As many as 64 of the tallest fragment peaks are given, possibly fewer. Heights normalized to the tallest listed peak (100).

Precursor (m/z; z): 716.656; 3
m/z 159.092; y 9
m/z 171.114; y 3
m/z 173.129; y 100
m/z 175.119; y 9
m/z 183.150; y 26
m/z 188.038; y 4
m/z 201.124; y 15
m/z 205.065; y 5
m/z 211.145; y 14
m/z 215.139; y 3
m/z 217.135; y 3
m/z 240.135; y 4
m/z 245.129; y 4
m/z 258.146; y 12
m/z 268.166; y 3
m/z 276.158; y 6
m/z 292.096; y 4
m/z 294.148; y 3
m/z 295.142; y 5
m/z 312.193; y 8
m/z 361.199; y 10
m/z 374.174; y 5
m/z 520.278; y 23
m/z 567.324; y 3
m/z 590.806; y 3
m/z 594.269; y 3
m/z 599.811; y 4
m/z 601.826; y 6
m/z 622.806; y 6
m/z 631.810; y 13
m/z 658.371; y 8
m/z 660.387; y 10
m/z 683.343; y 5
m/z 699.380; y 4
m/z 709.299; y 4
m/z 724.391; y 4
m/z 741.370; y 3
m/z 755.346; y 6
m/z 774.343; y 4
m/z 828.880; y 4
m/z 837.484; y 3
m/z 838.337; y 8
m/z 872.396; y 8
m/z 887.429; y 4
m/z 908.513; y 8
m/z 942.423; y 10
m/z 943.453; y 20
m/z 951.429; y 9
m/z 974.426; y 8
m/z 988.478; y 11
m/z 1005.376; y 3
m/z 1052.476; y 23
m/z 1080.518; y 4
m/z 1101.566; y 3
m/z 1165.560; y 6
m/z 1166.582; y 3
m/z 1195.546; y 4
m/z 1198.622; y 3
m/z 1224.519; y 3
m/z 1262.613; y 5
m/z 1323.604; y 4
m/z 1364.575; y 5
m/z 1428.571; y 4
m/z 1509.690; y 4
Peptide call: TVGM[Oxidation]SFWQDHPYYPFEK
Confidence: 99%
Competing matches: n/a
Mods: oxidation on M4
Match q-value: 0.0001
From protein: NADP-dependent oxidoreductase domain-containing protein (A0A8R2M1B2)
Precursor neutral mass: 2146.946 Da
Order taken from the database: T1-V2, P11-Y12, P14-F15, E16-K17
Peak labels: 159.092 imm. W, 173.129 a2+, 201.124 b2+, 205.065 int(GM[Oxidation]), 217.135 int(PF-CO), 240.135 b3-H2O+, 245.129 int(PF), 258.146 b3+, 276.158 y2+, 292.096 int(GM[Oxidation]S), 374.174 int(PFE), 520.278 y4+, 683.343 y5+, 755.346 y11++, 828.880 y12++, 872.396 y13++, 942.423 y15-CH4SO++, 943.453 y7+, 974.426 y15++, 1080.518 y8+, 1195.546 y9+, 1323.604 y10+, 1509.690 y11+

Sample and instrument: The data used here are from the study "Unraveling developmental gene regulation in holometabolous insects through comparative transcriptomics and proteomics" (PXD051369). Biological source: Bombyx mori. Sample details: material: whole animal; time: pupa, day 3 post-pupation; stage: pupa. Proteins were cut into peptides with trypsin. Tandem mass spectra were obtained on Orbitrap Exploris 480 by means of HCD fragmentation.